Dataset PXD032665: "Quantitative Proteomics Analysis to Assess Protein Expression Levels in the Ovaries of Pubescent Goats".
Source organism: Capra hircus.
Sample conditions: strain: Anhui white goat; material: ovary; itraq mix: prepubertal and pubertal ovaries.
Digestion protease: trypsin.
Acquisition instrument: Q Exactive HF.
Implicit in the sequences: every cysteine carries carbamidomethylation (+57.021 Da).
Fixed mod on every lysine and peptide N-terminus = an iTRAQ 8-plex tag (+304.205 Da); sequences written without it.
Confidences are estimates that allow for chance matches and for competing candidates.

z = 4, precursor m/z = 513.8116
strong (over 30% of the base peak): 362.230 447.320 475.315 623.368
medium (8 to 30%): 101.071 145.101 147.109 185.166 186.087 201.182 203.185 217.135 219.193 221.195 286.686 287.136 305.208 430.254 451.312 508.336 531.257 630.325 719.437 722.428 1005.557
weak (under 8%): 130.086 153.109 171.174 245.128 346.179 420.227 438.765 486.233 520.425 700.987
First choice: GIPFTGQVLLVDGK
How sure: 99%
Mods: only the fixed ones
Molecular formula: C81[13C]14H158N22[15N]2O25
Monoisotopic mass: 2051.2240 Da
Mass error: -3.3 ppm
Matched intensity: 63%
Bond coverage: 8 of 13
Observed mass: 2051.217 Da
Matched peaks:
451.31	y1 +K
508.34	y2 +G
623.37	y3 +D
722.43	y4 +V
362.23	b1 +G
475.32	b2 +I
719.44	b4 +PF
1005.56	b7 +TGQ
447.32	a2
186.09	internal GQ
245.13	internal PF
101.07	imm(Q)
305.21	cleaved tag